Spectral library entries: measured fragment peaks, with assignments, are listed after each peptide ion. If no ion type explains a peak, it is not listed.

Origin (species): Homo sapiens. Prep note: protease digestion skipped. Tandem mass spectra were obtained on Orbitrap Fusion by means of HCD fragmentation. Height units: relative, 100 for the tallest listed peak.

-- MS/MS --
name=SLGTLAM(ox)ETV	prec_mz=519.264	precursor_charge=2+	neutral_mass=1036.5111
Peak;ProductMz;relative abundance;Annotation
1;84.0441;13.9;immonium E-H2O
2;86.0962;46.8;immonium L/I
3;102.0547;20.2;immonium E
4;118.0860;63.0;y1+
5;173.1283;20.2;a2+
6;201.1233;17.1;b2+
7;219.1339;100.0;y2+
8;240.1343;22.9;b3-H2O+
9;258.1450;11.4;b3+
10;348.1226;11.9;int AM(ox)E
11;472.2771;7.4;b5+
12;487.2632;15.7;p-CH4SO++
13;510.2576;72.8;p-H2O++
14;690.3477;24.8;b7+
15;755.3933;13.0;b8-CH4SO+
16;819.3915;75.2;b8+
17;902.4290;14.7;b9-H2O+
18;920.4398;37.3;b9+
Confidence in the match: 99%

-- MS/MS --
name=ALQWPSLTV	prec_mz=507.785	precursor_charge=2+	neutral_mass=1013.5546
Peak;ProductMz;relative abundance;Annotation
1;84.0443;20.6;immonium Q-NH3
2;86.0964;100.0;immonium L/I
3;101.0709;36.4;immonium Q
4;118.0862;39.8;y1+
5;157.0972;4.3;int PS-CO
6;157.1336;43.9;a2+
7;159.0918;7.7;immonium W
8;167.0817;5.8;int PS-H2O
9;185.0922;7.9;int PS
10;185.1286;33.4;b2+
11;187.1442;9.6;int LT-CO
12;197.1286;5.8;int LT-H2O
13;201.1236;15.4;y2-H2O+
14;215.1391;7.4;int LT
15;219.1342;44.0;y2+
16;242.1502;15.0;int LQ
17;280.1656;5.5;int PSL-H2O
18;298.1765;4.2;int PSL
19;313.1875;35.4;b3+
20;314.2082;4.5;y3-H2O+
21;371.1720;3.7;int WPS
22;399.2241;6.1;int PSLT
23;471.2718;7.4;a4+
24;498.2929;7.3;y5-H2O+
25;498.7801;9.1;p-H2O++
26;499.2672;24.7;b4+
27;516.3032;46.9;y5+
28;596.3198;3.7;b5+
29;684.3691;4.0;y6-H2O+
30;702.3819;15.7;y6+
31;778.4232;5.9;b7-H2O+
32;796.4339;22.7;b7+
33;879.4725;5.5;b8-H2O+
34;897.4828;22.4;b8+
Confidence in the match: 99%